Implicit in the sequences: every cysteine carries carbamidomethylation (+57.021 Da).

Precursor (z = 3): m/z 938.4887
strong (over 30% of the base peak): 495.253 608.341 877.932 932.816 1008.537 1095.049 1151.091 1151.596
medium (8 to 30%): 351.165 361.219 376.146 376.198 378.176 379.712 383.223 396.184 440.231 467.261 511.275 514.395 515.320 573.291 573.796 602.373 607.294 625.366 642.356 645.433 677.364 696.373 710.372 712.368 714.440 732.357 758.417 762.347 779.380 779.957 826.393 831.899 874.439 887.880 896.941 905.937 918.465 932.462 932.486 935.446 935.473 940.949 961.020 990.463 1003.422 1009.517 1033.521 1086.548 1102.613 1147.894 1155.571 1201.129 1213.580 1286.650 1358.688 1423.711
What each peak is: 396.18 is b4-NH3, 495.25 is b5-NH3, 607.29 is y10(2+), 608.34 is b6-NH3, 625.37 is b6, 712.37 is y12(2+), 918.47 is b8-NH3, 932.49 is parent-H2O(3+), 932.82 is parent-NH3(3+), 1086.55 is y18-NH3(2+), 1095.05 is y18(2+), 1151.60 is y19(2+), 1201.13 is y20(2+), 1213.58 is y10, 1286.65 is y22(2+), 1423.71 is y12
Plausible peptides:
* QLGNVIFYDLNLPLPLWHSSEETK: fairly high
PTMs: none | Formula: C131H197N31O38 | Calculated monoisotopic mass: 2812.4436 Da | Error: +0.2 ppm | Backbone bonds with an ion: 6 of 23 | Precursor neutral mass: 2812.444 Da

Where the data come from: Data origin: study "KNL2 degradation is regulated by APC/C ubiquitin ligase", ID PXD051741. The sample under study is from Arabidopsis thaliana. Experimental condition: extract: IgG bead affinity purification, in-gel tryptic digest. Digestion was done with trypsin. The instrument in this experiment was maXis.